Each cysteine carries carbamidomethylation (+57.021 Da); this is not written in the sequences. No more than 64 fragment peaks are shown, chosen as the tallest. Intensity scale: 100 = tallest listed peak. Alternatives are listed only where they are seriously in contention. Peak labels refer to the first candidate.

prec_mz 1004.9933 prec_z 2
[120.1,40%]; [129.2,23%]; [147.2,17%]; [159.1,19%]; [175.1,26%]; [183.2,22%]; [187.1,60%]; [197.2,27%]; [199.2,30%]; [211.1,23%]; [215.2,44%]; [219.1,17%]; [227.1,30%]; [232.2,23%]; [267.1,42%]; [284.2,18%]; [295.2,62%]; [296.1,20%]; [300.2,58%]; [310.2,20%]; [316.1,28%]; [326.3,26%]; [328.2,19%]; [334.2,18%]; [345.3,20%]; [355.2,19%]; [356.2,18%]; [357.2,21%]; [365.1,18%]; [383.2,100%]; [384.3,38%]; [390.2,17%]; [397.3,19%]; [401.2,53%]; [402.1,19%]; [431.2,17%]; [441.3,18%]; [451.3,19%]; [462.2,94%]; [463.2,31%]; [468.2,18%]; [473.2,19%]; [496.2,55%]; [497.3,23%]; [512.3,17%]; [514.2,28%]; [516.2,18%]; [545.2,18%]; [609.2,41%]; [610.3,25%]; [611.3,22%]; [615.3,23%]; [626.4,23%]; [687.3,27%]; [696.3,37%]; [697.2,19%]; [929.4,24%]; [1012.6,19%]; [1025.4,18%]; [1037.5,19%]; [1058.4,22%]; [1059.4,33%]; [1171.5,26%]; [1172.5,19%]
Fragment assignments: 147.2 -> y1+, 159.1 -> a2+, 187.1 -> b2+, 300.2 -> b3+, 365.1 -> y2+, 383.2 -> b4-H2O+, 401.2 -> b4+, 402.1 -> b4+ M+1, 462.2 -> y3+, 463.2 -> y3+ M+1, 496.2 -> b5-H2O+, 497.3 -> b5-H2O+ M+1, 514.2 -> b5+, 609.2 -> y4+, 696.3 -> y5+, 697.2 -> y5+ M+1, 1025.4 -> y8+
Candidate peptides:
- GELTIIEDLTDLSM(ox)PW(diox)K (prob. 90%)
Modified residues: oxidation on M14 and dioxidation on W16 | Molecular formula: C88H141N19O32S | Calculated monoisotopic mass: 2007.9711 Da | Mass error: +0.5 ppm | Bond coverage: 10 of 16 | Measured neutral mass: 2007.972 Da | Order not fixed by the main ion series: G1-E2, I6-L9, T10-L12

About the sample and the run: In terms of species, the sample is from Salmonella phage SPN3US. Recorded for this sample: material: cells; medium: M9CA medium with glucose. Proteins were subjected to digestion with trypsin. MS instrument: Orbitrap Fusion Lumos. Fragment m/z values are accurate only to about 0.5.